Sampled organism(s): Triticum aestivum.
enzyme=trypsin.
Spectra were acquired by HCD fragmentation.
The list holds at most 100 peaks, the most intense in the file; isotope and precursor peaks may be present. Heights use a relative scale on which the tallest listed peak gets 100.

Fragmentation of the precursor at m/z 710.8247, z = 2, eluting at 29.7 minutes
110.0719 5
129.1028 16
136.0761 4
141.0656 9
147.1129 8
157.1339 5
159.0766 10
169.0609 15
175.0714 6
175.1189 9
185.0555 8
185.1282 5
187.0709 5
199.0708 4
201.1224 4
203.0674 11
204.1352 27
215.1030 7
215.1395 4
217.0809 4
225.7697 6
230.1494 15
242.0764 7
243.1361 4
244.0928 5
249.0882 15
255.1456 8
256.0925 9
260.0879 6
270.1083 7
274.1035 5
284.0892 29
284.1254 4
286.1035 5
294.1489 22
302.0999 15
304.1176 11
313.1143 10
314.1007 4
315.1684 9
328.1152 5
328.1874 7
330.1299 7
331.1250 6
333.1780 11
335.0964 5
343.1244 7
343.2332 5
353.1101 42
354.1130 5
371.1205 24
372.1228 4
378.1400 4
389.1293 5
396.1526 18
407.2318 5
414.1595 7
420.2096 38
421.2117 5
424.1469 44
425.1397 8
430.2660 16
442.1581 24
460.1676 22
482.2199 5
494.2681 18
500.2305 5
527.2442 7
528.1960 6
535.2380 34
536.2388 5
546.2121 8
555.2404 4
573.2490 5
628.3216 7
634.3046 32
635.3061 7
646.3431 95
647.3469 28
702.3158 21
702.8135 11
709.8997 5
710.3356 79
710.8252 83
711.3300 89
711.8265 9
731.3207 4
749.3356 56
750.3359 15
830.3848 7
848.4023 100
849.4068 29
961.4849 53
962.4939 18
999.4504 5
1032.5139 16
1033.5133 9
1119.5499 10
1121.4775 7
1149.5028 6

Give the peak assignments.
[(129.1028, "y1-H2O"), (147.1129, "y1"), (157.1339, "internal AI-CO"), (159.0766, "a2"), (169.0609, "b2-H2O"), (175.0714, "internal DS-CO"), (185.0555, "internal DS-H2O"), (185.1282, "internal AI"), (187.0709, "b2"), (199.0708, "internal SE-H2O"), (203.0674, "internal DS"), (204.1352, "y2"), (215.1030, "internal VD"), (217.0809, "internal SE"), (242.0764, "internal GDS-H2O"), (260.0879, "internal GDS"), (274.1035, "a3"), (284.0892, "b3-H2O"), (302.0999, "b3"), (315.1684, "y3-H2O"), (328.1874, "internal IVD"), (330.1299, "internal DVD"), (331.1250, "internal GDSA"), (333.1780, "y3"), (371.1205, "b4-H2O"), (372.1228, "b4-H2O isotope"), (389.1293, "b4"), (420.2096, "y4"), (421.2117, "y4 isotope"), (442.1581, "b5-H2O"), (460.1676, "b5"), (535.2380, "y5"), (536.2388, "y5 isotope"), (555.2404, "b6-H2O"), (573.2490, "b6"), (634.3046, "y6"), (635.3061, "y6 isotope"), (702.3158, "p-NH3++"), (702.8135, "p-NH3++ isotope"), (710.8252, "p++"), (711.3300, "p++ isotope"), (711.8265, "p++ 2nd isotope"), (731.3207, "y7-H2O"), (749.3356, "y7"), (750.3359, "y7 isotope"), (830.3848, "y8-H2O"), (848.4023, "y8"), (849.4068, "y8 isotope"), (961.4849, "y9"), (962.4939, "y9 isotope"), (1032.5139, "y10"), (1033.5133, "y10 isotope"), (1119.5499, "y11")]

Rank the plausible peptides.
EGDSAIVDVDSEGK
Assignment confidence: 99%

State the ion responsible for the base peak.
m/z: 848.4023 | Ion: y8 | Description: the last 8 residues (VDVDSEGK), charge 1+

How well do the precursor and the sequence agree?
That is an error of -1.2 ppm, since the calculated m/z is 710.8255.